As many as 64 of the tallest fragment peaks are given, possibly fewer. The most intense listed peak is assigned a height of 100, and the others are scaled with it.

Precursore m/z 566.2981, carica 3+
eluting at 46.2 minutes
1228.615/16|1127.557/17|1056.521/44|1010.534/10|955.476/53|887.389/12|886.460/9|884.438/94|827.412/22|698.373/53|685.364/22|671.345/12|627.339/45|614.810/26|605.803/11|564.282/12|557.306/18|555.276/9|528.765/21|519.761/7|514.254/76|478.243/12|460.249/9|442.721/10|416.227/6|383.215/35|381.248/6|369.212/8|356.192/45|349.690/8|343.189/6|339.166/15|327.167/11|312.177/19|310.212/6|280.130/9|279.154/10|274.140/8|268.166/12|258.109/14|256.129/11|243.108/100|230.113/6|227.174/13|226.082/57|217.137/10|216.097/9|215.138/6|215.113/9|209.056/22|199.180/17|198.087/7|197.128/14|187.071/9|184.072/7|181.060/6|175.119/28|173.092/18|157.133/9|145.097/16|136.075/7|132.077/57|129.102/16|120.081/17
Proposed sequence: NQLLTATAGEAIMAHR (prob. 99%)
Molecular formula: C71H121N23O23S
Monoisotopic mass: 1695.8726 Da
Precursor error: -0.1 ppm
Matched intensity: 75%
Bonds covered: 14 of 15
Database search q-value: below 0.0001
Precursor neutral mass: 1695.872 Da
Stretches of unproven order: N1-Q2
Peak annotations: 243.108 b2+, 884.438 y8+, 514.254 y4+, 226.082 b2-NH3+, 698.373 y6+, 955.476 y9+, 627.339 y5+, 356.192 b3+, 1056.521 y10+, 383.215 y3+, 175.119 y1+, 614.810 y12++, 827.412 y7+, 528.765 y10++, 312.177 y2+, 173.092 int TA, 199.180 int LL-CO, 1127.557 y11+, 145.097 int TA-CO, 1228.615 y12+, 339.166 b3-NH3+, 197.128 int LT-H2O, 258.109 int AGE, 227.174 int LL, 564.282 y11++, 671.345 y13++, 478.243 y9++, 605.803 y12-H2O++, 256.129 int TAT-H2O, 442.721 y8++, 187.071 int GE, 555.276 y11-H2O++, 215.113 a2+, 274.140 int TAT, 349.690 y6++, 519.761 y10-H2O++, 230.113 int TAG, 215.138 int LT

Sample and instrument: The sample derives from Maribacter sp. MAR_2009_72. The sample: strain: MAR_2009_72 (DSM 29384); material: cells; medium: HaHa_100V with 0.3 g/L casamino acids; treatment: galactose; dose: 2 g/L; time: harvest at OD600 0.25. Peptides were generated by digestion with trypsin. Fragmentation by HCD; spectra measured on Q Exactive HF.